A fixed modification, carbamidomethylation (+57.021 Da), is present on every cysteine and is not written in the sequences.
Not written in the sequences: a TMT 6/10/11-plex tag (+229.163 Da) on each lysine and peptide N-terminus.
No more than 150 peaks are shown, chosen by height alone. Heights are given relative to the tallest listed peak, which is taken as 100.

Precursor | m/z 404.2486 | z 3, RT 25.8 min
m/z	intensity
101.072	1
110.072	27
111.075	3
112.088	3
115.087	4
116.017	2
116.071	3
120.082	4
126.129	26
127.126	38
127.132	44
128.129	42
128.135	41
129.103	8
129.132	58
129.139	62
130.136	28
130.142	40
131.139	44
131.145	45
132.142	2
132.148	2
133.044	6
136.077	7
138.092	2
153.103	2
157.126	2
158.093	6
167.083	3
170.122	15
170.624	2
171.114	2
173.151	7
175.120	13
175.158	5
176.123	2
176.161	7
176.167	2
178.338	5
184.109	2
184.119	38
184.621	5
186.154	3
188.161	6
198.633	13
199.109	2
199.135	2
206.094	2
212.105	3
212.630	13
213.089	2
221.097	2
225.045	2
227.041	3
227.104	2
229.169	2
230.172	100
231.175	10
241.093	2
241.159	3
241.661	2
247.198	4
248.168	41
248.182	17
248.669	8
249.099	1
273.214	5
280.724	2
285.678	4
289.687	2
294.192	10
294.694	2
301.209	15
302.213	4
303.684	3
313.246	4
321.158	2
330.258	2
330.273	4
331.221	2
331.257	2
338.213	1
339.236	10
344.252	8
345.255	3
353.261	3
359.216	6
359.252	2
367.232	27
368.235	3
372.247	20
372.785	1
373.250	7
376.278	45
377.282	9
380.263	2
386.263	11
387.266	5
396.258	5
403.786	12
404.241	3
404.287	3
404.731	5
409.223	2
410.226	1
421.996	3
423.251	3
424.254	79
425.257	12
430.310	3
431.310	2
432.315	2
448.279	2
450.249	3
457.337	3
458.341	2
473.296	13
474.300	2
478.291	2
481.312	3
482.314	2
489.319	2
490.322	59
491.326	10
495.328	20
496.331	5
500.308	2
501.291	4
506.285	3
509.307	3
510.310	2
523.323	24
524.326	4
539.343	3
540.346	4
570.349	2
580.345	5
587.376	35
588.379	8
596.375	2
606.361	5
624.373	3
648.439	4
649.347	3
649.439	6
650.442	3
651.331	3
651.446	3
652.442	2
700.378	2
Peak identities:
376.278,y1
490.322,y2
587.376,y3
294.192,y3^2
367.232,b1
184.119,b1^2
424.254,b2
212.630,b2^2
523.323,b3
624.373,b4
359.252,y1-NH3
473.296,y2-NH3
570.349,y3-NH3
285.678,y3-NH3^2
606.361,b4-H2O
303.684,b4-H2O^2
339.236,a1
396.258,a2
495.328,a3
596.375,a4
171.114,internal TP-CO
184.109,internal PN-CO
199.109,internal TP
212.105,internal PN
110.072,immonium H
230.172,tag ion
126.129,tag reporter
127.126,tag reporter
127.132,tag reporter
128.129,tag reporter
128.135,tag reporter
129.132,tag reporter
129.139,tag reporter
130.136,tag reporter
130.142,tag reporter
131.139,tag reporter
131.145,tag reporter
111.075,immonium H M+1
132.142,tag reporter M+1
132.148,tag reporter M+1
184.621,b1^2 M+1
231.175,tag ion M+1
294.694,y3^2 M+1
368.235,b1 M+1
377.282,y1 M+1
425.257,b2 M+1
474.300,y2-NH3 M+1
491.326,y2 M+1
496.331,a3 M+1
524.326,b3 M+1
588.379,y3 M+1
First choice: HGVTPNK
Assignment confidence: 98%
Chemical formula: C48[13C]8H93N13[15N]2O14
Precursor error: +0.3 ppm
Share of listed intensity explained: 71%
Species: Homo sapiens
Measured neutral mass: 1209.724 Da
Order not fixed by the main ion series: none

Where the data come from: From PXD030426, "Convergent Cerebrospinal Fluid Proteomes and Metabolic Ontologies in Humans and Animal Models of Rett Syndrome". The study's record names Homo sapiens and Rattus norvegicus. The study compares proteomes of wild type and Mecp2 knockout rat cortex, hippocampus and cerebrospinal fluid at postnatal day 25, cerebrospinal fluid of Rett syndrome patients before and after recombinant IGF-1 treatment, and LUHMES neurons carrying Mecp2 knockout or disease-associated point mutations. Tissue and cell samples were TMT-labelled; cerebrospinal fluid was measured label-free. Only two TMT pooled runs are deposited here. Digestion: trypsin. Mass spectrometer Orbitrap Fusion Lumos, fragmentation HCD.